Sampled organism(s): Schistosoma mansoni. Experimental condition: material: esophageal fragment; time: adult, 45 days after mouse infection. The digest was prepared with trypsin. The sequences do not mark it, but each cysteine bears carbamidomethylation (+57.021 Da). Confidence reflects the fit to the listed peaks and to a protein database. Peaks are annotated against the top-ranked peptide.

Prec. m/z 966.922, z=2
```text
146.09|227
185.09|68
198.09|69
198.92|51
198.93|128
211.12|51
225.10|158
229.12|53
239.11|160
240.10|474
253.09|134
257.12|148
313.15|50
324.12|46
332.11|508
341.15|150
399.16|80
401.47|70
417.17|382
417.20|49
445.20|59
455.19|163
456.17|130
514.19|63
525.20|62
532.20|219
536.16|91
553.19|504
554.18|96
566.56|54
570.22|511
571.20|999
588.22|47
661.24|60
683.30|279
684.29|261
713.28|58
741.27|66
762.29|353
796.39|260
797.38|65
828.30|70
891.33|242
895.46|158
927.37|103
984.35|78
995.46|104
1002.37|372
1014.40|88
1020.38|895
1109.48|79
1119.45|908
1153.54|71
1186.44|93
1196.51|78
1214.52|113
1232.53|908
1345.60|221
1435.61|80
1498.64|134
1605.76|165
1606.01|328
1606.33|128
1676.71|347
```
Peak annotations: y4 (417.17); y5 +D (532.20); y6 +E (661.24); y7 +T (762.29); y8 +E (891.33); y9 +E (1020.38); y10 +V (1119.45); y11 +L (1232.53); y12 +I (1345.60); y15 +TDD (1676.71); b2 +QQ (257.12); b5 +TDD (588.22); y4-H2O (399.16); y5-H2O (514.19); y9-H2O (1002.37); y11-H2O (1214.52); b2-H2O (239.11); b2-NH3 (240.10); b3-NH3 (341.15); b4-H2O (455.19); b4-NH3 (456.17); b5-H2O (570.22); b5-NH3 (571.20); b6-H2O (683.30); b6-NH3 (684.29); b7-H2O (796.39); b8-H2O (895.46); b10-H2O (1153.54); int(HS) (225.10); int(DI) (229.12); int(DH) (253.09); int(TDD) (332.11); int(TDDI) (445.20)
Rank 1: QQTDDILVEETEDHSSS
Certainty: confident
Formula: C77H121N21O37; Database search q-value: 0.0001; From protein: Hepatopoietin-A (A0A3Q0KP79); Taxon: Schistosoma mansoni